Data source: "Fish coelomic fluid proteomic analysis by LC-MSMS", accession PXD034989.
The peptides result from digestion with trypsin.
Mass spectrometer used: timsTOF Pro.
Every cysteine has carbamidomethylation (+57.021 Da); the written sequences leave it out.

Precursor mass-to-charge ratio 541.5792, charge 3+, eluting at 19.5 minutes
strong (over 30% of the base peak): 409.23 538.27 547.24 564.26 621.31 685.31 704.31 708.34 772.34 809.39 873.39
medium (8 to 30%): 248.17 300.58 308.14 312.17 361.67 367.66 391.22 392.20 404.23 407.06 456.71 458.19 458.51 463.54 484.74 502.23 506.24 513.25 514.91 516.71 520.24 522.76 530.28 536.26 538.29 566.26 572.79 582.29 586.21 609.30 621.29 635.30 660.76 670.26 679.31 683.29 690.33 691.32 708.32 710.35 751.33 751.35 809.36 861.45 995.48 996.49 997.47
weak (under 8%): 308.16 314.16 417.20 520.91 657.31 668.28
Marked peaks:
312.17 y2
391.22 y3-H2O
392.20 y3-NH3
409.23 y3
520.24 prec-CH4SO³⁺
536.26 a4
538.27 y4
547.24 b4-NH3
564.26 b4
621.31 y5-CH4SO
668.28 y5-NH3
685.31 y5
708.34 y6-CH4SO
772.34 y6
809.39 y7-CH4SO
873.39 y7
Putative peptide: KCQFWTSM[+15.9949]EPHR
Confidence: secure
Elemental formula: C70H103N21O20S2 | Precursor mass error: +1.7 ppm | Share of listed intensity explained: 57% | Bonds covered: 7 of 11 | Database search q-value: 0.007 | Measured neutral mass: 1621.716 Da